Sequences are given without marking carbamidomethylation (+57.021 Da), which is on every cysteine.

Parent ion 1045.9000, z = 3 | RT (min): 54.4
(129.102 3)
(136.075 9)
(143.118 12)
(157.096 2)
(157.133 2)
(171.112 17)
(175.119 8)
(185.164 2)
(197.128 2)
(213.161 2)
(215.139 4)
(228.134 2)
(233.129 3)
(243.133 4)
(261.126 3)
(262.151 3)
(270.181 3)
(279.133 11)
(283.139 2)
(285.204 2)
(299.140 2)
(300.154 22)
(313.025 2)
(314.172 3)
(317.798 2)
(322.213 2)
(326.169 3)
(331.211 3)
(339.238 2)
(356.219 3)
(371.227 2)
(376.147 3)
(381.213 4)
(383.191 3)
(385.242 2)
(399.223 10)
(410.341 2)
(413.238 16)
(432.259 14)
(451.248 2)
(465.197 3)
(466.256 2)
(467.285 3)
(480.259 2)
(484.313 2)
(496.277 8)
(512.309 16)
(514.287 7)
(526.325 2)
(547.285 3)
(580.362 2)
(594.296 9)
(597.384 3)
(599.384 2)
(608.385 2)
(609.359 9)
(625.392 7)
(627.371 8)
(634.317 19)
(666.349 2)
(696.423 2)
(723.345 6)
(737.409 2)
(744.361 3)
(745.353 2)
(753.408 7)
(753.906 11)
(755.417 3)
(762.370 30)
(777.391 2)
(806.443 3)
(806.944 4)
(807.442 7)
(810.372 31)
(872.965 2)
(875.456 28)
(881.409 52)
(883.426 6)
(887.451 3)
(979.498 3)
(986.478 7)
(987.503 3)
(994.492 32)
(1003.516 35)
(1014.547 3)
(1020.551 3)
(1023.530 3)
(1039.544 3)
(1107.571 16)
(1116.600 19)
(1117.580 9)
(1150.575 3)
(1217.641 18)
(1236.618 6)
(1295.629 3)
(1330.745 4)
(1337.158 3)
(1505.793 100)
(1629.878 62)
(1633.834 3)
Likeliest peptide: VYN(deam)IIKKESNRQRVGLELIASENFASR
ID confidence: long shot, 35%
Not ruled out: VYNIIKKESN(deam)RQRVGLELIASENFASR [long shot, 20%]; VYNIIKKESNRQ(deam)RVGLELIASENFASR [long shot, 20%]; VYNIIKKESNRQRVGLELIASENFASR selected as M+1 [long shot, 15%]
Protein: Serine hydroxymethyltransferase, cytosolic (SHMT1, P34896) | Neutral mass: 3134.678 Da
Matched peaks under the best match: y1 +R at 175.119; y2 +S at 262.151; y4 +FA at 480.259; y5 +N at 594.296; y6 +E at 723.345; y7 +S at 810.372; y8 +A at 881.409; y9 +I at 994.492; y10 +L at 1107.571; y11 +E at 1236.618; y14 +VGL at 1505.793; y14^2 at 753.408; y12-H2O^2 at 666.349; b13-H2O^2 at 806.944; b13-NH3^2 at 807.442; internal VGL at 270.181; internal GLE at 300.154; internal LEL at 356.219; internal LIAS at 385.242; internal VGLE at 399.223; internal GLEL at 413.238; imm(Y) at 136.075; y14^2 13C at 753.906

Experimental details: Organism: Homo sapiens. The technique used to fragment the peptides was HCD.